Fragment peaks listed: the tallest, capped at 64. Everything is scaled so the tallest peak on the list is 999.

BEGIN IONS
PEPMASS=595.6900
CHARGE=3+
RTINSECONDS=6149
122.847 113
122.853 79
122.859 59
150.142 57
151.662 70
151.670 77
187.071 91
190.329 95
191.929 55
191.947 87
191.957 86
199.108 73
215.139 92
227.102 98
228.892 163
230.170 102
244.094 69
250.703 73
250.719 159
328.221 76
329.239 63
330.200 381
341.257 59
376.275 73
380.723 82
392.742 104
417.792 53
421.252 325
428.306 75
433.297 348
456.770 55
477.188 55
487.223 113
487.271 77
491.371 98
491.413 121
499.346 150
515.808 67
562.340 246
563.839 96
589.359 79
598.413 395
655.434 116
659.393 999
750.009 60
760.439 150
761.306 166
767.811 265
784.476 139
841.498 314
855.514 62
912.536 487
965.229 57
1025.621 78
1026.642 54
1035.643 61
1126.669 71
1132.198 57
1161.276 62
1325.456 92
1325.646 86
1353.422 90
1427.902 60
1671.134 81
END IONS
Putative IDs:
  [TMT6plex]-VVAVGEGALTPEGK[TMT6plex] (prob. 0.99)
Mods: a TMT 6/10/11-plex tag on the N-terminus and a TMT 6/10/11-plex tag on K14
Formula: C74[13C]8H139N17[15N]2O24
Calculated mass: 1784.0449 Da
Mass error: +1.8 ppm
Cleavages seen: 13 of 13
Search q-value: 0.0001
Stretches of unproven order: none
Peak assignments: 187.071 internal GE, 199.108 internal TP, 215.139 internal LT, 227.102 internal PE, 230.170 tag ion, 244.094 internal GEG, 329.239 b1, 330.200 y4^2, 376.275 y1, 380.723 y5^2, 428.306 b2, 433.297 y2, 499.346 b3, 562.340 y3, 598.413 b4, 655.434 b5, 659.393 y4, 760.439 y5, 784.476 b6, 841.498 b7, 855.514 y6-18, 912.536 b8, 1025.621 b9, 1126.669 b10

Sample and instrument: The sample under study is from Lacticaseibacillus rhamnosus. Conditions of this sample: strain: BS-Pro-8 (KCTC 15876BP); material: bacterial vesicles (extracellular vesicles and cell-derived vesicles, pooled); method: TMT 6-plex, nano-LC C18, Orbitrap Exploris 480; tmt channels: extracellular vesicles and cell-derived vesicles. enzyme=trypsin. For these spectra the fragmentation method was HCD.